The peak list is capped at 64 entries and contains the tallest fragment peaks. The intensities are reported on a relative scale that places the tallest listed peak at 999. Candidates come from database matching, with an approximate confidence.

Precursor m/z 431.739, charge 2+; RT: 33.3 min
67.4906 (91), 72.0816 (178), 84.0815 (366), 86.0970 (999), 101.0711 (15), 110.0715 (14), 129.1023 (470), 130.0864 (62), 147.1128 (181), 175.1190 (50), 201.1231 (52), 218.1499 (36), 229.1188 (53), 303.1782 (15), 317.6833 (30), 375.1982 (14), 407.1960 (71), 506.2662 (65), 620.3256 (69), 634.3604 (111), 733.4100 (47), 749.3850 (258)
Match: IDKVMEK
ID confidence: 99%
Mods: none
Molecular formula: C37H67N9O12S
Monoisotopic mass: 861.4630 Da
Intensity explained: 90%
Backbone bonds with an ion: 5 of 6
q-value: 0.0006
Observed mass: 861.463 Da
Stretches of unproven order: M5-E6
Peak annotations: 147.11 is y1 | 407.20 is y3 | 506.27 is y4 | 634.36 is y5 | 317.68 is y5++ | 749.39 is y6 | 375.20 is y6++ | 229.12 is b2 | 129.10 is y1-H2O | 130.09 is y1-NH3 | 201.12 is a2 | 72.08 is imm V | 84.08 is imm K-NH3 | 86.10 is imm L/I

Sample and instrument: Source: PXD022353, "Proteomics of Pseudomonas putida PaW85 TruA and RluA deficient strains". The sample material stems from Pseudomonas putida KT2440. The sample: strain: PaW85 (KT2440 isogenic); material: whole cells; genotype: rluA deletion; medium: M9 glucose + casamino acids; time: mid-log phase. The proteins were cleaved with trypsin. Data acquired on LTQ Orbitrap XL.